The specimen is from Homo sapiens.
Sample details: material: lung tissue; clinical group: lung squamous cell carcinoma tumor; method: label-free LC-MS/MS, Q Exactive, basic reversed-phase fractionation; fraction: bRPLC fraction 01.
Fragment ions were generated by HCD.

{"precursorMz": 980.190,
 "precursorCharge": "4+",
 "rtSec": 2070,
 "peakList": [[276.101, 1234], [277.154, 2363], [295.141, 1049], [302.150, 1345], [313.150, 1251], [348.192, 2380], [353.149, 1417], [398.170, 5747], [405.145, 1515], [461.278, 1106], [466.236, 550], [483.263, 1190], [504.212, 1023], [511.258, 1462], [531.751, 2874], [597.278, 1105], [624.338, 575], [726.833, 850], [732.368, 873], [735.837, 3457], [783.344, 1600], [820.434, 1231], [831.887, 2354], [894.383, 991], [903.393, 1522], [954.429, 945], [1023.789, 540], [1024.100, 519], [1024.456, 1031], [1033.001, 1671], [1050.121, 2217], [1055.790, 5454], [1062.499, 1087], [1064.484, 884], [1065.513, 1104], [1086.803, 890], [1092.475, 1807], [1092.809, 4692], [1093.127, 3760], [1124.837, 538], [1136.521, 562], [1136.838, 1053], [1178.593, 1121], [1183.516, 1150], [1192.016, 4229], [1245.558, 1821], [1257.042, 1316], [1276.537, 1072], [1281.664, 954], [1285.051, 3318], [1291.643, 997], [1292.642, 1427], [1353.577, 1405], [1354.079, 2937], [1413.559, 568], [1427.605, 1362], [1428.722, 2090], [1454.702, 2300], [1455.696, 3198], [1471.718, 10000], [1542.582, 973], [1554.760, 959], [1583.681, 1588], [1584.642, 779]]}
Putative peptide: YAYLLQPSQ[+0.9840]FHGEPC[+57.0215]NFSDKEVEDC[+57.0215]VTNRPC[+57.0215]R (confidence 0.70); else YAYLLQ[+0.9840]PSQFHGEPC[+57.0215]NFSDKEVEDC[+57.0215]VTNRPC[+57.0215]R (confidence 0.10); else YAYLLQPSQFHGEPC[+57.0215]NFSDKEVEDC[+57.0215]VTNRPC[+57.0215]R picked at isotope +1 (confidence 0.05)
Observed mass: 3916.731 Da
Labelled peaks (first sequence): int. QPS-H2O (295.141), int. QPS (313.150), int. AYL (348.192), b3+ (398.170), int. AYLL (461.278), a4+ (483.263), b4+ (511.258), y8++ (531.751), b5+ (624.338), y13++ (831.887), y8+ (1062.499), b9+ (1065.513), y28+++ (1136.521), b20-H2O++ (1183.516), y19++ (1192.016), b21++ (1257.042), y21-NH3++ (1276.537), y21++ (1285.051), y22++ (1353.577), y22++ isotope (1354.079), y26++ (1583.681)